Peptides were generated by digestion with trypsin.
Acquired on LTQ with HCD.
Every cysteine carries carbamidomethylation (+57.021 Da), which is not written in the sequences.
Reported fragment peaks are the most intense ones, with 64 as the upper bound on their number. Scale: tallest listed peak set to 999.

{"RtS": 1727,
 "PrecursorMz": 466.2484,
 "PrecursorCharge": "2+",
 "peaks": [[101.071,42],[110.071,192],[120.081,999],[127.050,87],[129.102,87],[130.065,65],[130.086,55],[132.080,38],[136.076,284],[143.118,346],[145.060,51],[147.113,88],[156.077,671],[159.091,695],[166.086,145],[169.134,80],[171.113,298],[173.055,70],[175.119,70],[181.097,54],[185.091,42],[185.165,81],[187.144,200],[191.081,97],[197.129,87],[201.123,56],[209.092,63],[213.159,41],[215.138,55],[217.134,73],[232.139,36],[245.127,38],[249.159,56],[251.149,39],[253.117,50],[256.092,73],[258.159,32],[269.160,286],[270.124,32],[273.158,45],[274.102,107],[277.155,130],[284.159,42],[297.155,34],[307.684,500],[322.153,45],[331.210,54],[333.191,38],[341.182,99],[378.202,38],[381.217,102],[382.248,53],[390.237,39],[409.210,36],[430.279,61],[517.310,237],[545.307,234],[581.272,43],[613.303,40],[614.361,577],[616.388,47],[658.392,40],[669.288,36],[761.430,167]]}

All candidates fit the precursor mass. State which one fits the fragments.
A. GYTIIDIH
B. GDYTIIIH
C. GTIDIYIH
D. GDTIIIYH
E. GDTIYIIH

Answer: E
Count of matched b and y ions: 2 for A, 4 for B, 4 for C, 6 for D and 8 for E.

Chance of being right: 0.99
Assigned peaks:
110.071 imm. H
136.076 imm. Y
145.060 a2
156.077 y1
173.055 b2
251.149 y2-H2O
256.092 b3-H2O
269.160 y2
273.158 y4++
274.102 b3
378.202 internal TIY
382.248 y3
390.237 internal IYI
545.307 y4
658.392 y5